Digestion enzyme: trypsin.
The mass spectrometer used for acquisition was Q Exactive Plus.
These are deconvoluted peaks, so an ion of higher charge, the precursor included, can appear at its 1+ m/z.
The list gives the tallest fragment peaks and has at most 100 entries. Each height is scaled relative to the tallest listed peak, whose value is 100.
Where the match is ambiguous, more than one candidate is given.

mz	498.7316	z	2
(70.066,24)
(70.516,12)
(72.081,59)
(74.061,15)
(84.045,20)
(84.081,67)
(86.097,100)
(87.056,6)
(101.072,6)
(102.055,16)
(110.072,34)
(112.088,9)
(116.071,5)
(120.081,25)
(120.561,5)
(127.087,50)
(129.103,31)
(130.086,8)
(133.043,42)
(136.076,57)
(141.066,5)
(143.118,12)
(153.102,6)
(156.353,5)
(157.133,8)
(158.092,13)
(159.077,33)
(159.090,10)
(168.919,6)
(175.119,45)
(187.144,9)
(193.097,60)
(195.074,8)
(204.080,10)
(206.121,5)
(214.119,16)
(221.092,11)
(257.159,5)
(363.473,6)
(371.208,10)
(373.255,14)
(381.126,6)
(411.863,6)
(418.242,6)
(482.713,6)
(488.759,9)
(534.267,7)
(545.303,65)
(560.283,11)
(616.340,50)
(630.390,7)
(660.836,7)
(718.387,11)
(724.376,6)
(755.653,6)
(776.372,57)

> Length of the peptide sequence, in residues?
9 residues long.

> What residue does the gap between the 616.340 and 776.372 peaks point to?
The two peaks differ by 160.032; this matches cysteine (C) with carbamidomethylation, residue mass 160.031.

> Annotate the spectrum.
[(175.12, "y1"), (373.26, "y3"), (545.30, "y5"), (616.34, "y6"), (776.37, "y7"), (221.09, "b2"), (381.13, "b3"), (158.09, "y1-17"), (257.16, "y2-17"), (193.10, "a2"), (72.08, "imm(V)"), (112.09, "imm(R-17)"), (133.04, "imm(C(cam))"), (136.08, "imm(Y)")]

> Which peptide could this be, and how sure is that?
  GYC(+57.02)AGDVVR - very high